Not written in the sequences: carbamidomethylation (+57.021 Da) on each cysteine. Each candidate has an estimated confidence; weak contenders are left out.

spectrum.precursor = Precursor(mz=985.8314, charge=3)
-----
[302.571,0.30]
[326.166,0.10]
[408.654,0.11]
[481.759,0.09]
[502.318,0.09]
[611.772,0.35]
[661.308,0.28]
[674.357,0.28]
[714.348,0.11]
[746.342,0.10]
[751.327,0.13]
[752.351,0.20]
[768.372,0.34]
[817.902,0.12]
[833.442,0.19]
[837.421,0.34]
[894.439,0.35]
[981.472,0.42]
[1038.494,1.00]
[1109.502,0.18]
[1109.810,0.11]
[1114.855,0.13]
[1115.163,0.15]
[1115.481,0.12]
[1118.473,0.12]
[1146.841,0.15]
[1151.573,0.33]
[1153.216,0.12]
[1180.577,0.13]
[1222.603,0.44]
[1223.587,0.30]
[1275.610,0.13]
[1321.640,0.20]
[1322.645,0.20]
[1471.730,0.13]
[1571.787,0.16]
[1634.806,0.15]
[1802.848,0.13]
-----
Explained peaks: {"674.357": "y8", "768.372": "b13++", "817.902": "b14++", "837.421": "y9", "894.439": "y10", "981.472": "y11", "1038.494": "y12", "1151.573": "y13", "1222.603": "y14", "1223.587": "y24++", "1321.640": "y26++", "1471.730": "b13-CH4SO", "1634.806": "b14"}
First choice: ISLPVELM[Oxidation]RDSYDVVAIGSGYGGGVAASR [strong, 90%]
PTMs: oxidation on M8
Calculated monoisotopic mass: 2954.4808 Da
Bond coverage: 11 of 28
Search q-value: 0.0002
From protein: Cholesterol oxidase (ASPBRDRAFT_204420, A0A1L9URA2)
Protein positions: 106-134
Taxon: Aspergillus brasiliensis
Neutral mass: 2954.472 Da
Residues whose order the peaks leave open: I1-L3, P4-V5, E6-D13, G22-R29

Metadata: Organism: Aspergillus brasiliensis CBS 101740. The protease used was trypsin. Measured on Q Exactive HF.